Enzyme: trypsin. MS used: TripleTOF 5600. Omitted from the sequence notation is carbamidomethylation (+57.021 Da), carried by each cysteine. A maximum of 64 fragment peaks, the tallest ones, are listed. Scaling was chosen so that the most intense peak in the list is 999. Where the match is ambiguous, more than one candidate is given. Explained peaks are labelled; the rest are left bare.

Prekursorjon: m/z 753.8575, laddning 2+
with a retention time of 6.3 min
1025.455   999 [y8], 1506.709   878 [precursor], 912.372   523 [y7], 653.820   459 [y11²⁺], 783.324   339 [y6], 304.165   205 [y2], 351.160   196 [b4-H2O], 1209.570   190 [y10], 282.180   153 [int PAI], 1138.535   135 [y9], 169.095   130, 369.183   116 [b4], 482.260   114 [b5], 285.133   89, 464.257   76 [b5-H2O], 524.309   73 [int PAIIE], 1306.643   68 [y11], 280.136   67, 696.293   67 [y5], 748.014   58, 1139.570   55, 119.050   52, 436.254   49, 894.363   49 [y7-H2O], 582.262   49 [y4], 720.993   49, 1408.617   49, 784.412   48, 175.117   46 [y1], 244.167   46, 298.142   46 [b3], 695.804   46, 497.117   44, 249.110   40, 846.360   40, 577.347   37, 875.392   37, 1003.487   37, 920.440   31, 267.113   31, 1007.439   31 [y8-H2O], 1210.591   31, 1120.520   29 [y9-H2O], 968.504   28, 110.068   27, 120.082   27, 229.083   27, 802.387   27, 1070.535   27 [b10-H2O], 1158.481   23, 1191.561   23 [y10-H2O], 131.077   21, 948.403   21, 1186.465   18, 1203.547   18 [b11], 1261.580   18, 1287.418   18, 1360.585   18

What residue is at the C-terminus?
Arginine, i.e. R.

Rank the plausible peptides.
EAPAIIESNYDER - almost certain, 99%

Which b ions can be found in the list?
b3, b4, b5 and b11.

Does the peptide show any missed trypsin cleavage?
No missed sites.

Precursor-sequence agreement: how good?
The mass error is +0.4 ppm, as the calculated m/z is 753.8572.